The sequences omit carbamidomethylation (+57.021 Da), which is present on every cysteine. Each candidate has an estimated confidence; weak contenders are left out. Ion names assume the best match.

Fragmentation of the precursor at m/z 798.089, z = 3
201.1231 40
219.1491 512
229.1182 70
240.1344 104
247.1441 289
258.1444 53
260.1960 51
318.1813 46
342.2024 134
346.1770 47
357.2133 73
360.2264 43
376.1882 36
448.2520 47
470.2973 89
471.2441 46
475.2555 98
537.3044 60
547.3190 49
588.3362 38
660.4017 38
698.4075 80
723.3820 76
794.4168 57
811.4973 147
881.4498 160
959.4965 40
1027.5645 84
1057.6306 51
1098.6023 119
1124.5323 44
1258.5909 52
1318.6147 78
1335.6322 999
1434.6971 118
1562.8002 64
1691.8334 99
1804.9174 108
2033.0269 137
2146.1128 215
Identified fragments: 260.20 y2 +LK, 537.30 y4 +NY, 723.38 y5 +W, 794.42 y6 +A, 881.45 y7 +S, 1124.53 y9 +NE, 1335.63 y11 +PN, 1434.70 y12 +V, 1562.80 y13 +K, 1691.83 y14 +E, 1804.92 y15 +I, 959.50 y16^2 +L, 2033.03 y17 +D, 2146.11 y18 +L, 247.14 b2 +FV, 360.23 b3 +L, 475.26 b4 +D, 588.34 b5 +L, 1057.63 b9, 1318.61 y11-NH3, 219.15 a2, 201.12 internal-LD-CO, 229.12 internal-LD, 240.13 internal-EK-H2O, 258.14 internal-EK, 342.20 internal-LDL, 357.21 internal-EKV, 470.30 internal-IEKV, 471.24 internal-DLIE
Potential peptides:
1. FVLDLIEKVPNNESAWNYLK | firm, 99%
Mods: none; Monoisotopic mass: 2391.2474 Da

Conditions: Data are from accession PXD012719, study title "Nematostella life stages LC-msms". Taxonomy: Nematostella vectensis. The peptides come from proteins digested with trypsin. Data acquired on Q Exactive. Processing: isotope clusters collapsed and converted to charge 1; other peaks left as measured.